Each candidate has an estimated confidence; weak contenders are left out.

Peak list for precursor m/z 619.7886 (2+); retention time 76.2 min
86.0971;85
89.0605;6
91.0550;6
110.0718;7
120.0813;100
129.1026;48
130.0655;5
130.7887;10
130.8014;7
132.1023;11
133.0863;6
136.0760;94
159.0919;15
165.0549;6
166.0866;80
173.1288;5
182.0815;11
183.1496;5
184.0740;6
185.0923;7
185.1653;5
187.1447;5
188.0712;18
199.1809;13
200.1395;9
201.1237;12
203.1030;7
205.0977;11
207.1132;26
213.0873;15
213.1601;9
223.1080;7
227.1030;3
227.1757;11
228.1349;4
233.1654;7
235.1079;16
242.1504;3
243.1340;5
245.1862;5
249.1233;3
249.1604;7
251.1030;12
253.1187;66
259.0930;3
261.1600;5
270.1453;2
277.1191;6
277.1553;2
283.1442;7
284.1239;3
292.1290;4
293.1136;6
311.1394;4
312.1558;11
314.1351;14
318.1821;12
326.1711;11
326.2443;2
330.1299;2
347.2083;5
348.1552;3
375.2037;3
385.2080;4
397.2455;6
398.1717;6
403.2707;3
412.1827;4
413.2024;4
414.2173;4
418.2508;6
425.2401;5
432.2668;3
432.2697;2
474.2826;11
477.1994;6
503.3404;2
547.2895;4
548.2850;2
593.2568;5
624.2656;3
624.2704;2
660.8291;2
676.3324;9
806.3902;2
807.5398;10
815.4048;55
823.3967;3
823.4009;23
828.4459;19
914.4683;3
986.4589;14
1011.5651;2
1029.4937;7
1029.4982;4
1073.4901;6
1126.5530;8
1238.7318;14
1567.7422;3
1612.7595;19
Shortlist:
#1 AKFAEEFYSF 0.99
PTMs: none
Calculated mass: 1237.5655 Da
Cleavages seen: 8 of 9
Source protein: Cell division cycle-associated 7-like protein (CDCA7L, Q96GN5)
Position in protein: 291-300
Protein's organism: Homo sapiens
Neutral mass: 1237.563 Da
Interpreted peaks: 120.0813: Imm-F; 136.0760: Imm-Y; 166.0866: y1; 253.1187: y2; 235.1079: y2-H2O; 986.4589: b8; 676.3324: b6; 200.1395: b2; 418.2508: b4; 477.1994: internal FAEE; 398.1717: y3-H2O; 1073.4901: b9; 347.2083: b3; 547.2895: b5; 823.3967: b7; 348.1552: internal FAE; 330.1299: internal AEE

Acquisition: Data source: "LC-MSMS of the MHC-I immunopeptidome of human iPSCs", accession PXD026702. The sample was prepared from Homo sapiens. Proteolytic digestion was not part of the sample preparation. The experiment used Q Exactive HF as its mass spectrometer.